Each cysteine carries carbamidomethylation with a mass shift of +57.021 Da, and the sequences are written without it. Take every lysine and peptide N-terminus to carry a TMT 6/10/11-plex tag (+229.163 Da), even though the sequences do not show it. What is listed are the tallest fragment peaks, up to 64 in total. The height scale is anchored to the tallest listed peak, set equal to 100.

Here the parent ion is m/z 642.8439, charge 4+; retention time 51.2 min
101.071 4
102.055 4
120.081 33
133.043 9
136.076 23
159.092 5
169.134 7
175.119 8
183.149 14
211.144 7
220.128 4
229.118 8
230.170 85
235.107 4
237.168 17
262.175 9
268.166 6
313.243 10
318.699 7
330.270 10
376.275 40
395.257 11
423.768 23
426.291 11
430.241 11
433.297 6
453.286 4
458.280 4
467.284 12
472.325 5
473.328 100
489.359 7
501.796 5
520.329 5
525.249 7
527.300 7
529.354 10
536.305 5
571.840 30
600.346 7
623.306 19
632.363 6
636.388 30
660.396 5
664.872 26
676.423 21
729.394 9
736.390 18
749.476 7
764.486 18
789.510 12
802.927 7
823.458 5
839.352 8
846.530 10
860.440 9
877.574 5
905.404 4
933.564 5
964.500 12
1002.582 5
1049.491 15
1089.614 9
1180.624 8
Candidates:
1. DFMILDFEGEPSKPLSER - 90%
Chemical formula: C110[13C]8H184N24[15N]2O35S
Calculated monoisotopic mass: 2567.3347 Da
Mass error: +4.6 ppm
Matched intensity: 30%
Cleavages seen: 8 of 17
Species: Oceanidesulfovibrio marinus
Observed mass: 2567.346 Da
Residues whose order the peaks leave open: D1-M3, G9-E10, P11-E17
Peak identities:
102.055: imm. E
120.081: imm. F
175.119: y(1)
230.170: whole tag
571.840: y(8) 2+
623.306: b(3)
664.872: y(10) 2+
729.394: y(11) 2+
736.390: b(4)
802.927: y(12) 2+
860.440: y(13) 2+
964.500: b(6)

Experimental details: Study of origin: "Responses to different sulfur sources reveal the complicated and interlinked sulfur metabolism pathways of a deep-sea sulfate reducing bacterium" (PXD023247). Species sampled: Oceanidesulfovibrio marinus. Sample details: run type: fraction series; strain: CS1; material: cells. Proteolysis was carried out with trypsin. The measurements used Q Exactive Plus as the mass spectrometer and HCD for fragmentation.